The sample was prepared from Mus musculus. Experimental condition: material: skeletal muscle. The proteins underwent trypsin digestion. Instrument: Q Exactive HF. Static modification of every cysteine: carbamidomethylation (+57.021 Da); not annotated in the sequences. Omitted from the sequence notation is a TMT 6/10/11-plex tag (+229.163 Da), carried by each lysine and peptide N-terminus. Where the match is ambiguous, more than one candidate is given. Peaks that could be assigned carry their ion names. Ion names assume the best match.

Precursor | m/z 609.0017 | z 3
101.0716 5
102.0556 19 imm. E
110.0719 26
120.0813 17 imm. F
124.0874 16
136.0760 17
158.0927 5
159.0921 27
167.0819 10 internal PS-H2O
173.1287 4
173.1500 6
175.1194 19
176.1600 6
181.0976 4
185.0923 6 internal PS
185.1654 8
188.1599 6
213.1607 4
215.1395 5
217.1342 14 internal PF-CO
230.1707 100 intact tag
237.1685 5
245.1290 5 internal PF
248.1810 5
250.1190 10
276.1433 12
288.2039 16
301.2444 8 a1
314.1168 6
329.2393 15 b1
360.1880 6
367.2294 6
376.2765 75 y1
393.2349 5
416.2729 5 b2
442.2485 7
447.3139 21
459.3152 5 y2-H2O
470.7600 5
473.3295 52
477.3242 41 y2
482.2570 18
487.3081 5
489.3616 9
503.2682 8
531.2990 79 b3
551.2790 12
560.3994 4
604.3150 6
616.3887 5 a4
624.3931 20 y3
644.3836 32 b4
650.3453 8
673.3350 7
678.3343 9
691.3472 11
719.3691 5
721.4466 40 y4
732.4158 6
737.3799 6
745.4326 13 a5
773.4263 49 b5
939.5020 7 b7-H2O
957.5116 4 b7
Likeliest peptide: VSDIEPSM[Oxidation]PFTK (confidence 99%)
Molecular formula: C76[13C]8H135N15[15N]2O25S; Monoisotopic mass: 1823.9745 Da; Mass error: +4.8 ppm; Share of listed intensity explained: 57%; Cleavages seen: 10 of 11; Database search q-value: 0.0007; Source protein: Presequence protease, mitochondrial (Pitrm1, Q8K411); Protein positions: 562-573; Protein's organism: Mus musculus; Precursor neutral mass: 1823.983 Da; Order not fixed by the main ion series: P6-S7